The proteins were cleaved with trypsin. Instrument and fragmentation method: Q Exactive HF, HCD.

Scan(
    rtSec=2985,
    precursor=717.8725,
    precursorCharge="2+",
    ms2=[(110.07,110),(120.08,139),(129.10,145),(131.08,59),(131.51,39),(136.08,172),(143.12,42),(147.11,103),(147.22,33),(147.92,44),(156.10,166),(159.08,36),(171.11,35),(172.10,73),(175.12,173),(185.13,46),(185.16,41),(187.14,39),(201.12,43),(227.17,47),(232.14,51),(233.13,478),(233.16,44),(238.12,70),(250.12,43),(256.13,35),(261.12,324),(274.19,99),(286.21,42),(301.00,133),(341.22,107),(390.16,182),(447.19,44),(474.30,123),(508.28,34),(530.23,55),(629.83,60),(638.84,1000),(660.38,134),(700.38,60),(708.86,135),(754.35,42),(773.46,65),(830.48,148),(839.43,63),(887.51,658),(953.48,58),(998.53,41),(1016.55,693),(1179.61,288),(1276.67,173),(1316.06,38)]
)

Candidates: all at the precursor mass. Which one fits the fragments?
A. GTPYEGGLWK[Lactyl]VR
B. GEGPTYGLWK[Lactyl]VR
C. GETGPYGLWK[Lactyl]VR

Candidate A.

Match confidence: strong
Fragment assignments: 131.08 [a2] | 136.08 [Imm-Y] | 143.12 [int(GL-28)] | 159.08 [b2] | 171.11 [int(GL)] | 175.12 [y1] | 233.13 [int(PY-28)] | 238.12 [b3-18] | 256.13 [b3] | 261.12 [int(PY)] | 274.19 [y2] | 390.16 [int(PYE)] | 447.19 [int(PYEG)] | 474.30 [y3] | 530.23 [b5-18] | 629.83 [y10-18^2] | 638.84 [y10^2] | 660.38 [y4] | 708.86 [precursor-18^2] | 773.46 [y5] | 830.48 [y6] | 887.51 [y7] | 998.53 [y8-18] | 1016.55 [y8] | 1179.61 [y9] | 1276.67 [y10]